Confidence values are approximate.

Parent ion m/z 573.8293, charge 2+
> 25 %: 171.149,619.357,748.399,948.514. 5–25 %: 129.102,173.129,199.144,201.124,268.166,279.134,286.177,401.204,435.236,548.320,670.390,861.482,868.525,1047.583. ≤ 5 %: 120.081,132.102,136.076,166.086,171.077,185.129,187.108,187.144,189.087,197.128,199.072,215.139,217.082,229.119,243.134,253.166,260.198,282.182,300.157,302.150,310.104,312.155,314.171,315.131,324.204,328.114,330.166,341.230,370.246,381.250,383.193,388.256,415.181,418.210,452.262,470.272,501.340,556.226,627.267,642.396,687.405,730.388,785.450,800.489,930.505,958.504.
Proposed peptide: VVSIEALRPY
Confidence in the match: near certain, 99%
Monoisotopic mass: 1145.6445 Da
Backbone bonds with an ion: 8 of 9
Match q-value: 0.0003
Organism: Caenorhabditis elegans
Precursor neutral mass: 1145.644 Da
Stretches of unproven order: P9-Y10
Peak identities: Y immonium = 136.076; a2 = 171.149; internal SI-CO = 173.129; internal AL = 185.129; internal VS = 187.108; b2 = 199.144; internal SI = 201.124; internal IE-CO = 215.139; internal IE = 243.134; b3-H2O = 268.166; y2 = 279.134; b3 = 286.177; internal SIE-H2O = 312.155; internal IEA = 314.171; internal SIE = 330.166; internal ALR = 341.230; b4-H2O = 381.250; internal SIEA = 401.204; y3-NH3 = 418.210; y3 = 435.236; internal EALR = 470.272; y4 = 548.320; y5 = 619.357; y6-H2O = 730.388; y6 = 748.399; y7 = 861.482; b8 = 868.525; y8-H2O = 930.505; y8 = 948.514; y9 = 1047.583

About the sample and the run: The sample derives from Caenorhabditis elegans. Recorded for this sample: strain: syp-4::ha(ie29); gfp::cosa-1(meIs8); genotype: HA-tagged SYP-4, GFP-tagged COSA-1; material: meiotic nuclei from germline; time: young adult (48 hours after L1); medium: peptone-enriched nematode growth medium with E. coli OP50; treatment: bait: anti-HA antibody (SYP-4::HA); extract: anti-HA immunoprecipitation, in-gel digestion. The enzyme used for digestion was chymotrypsin.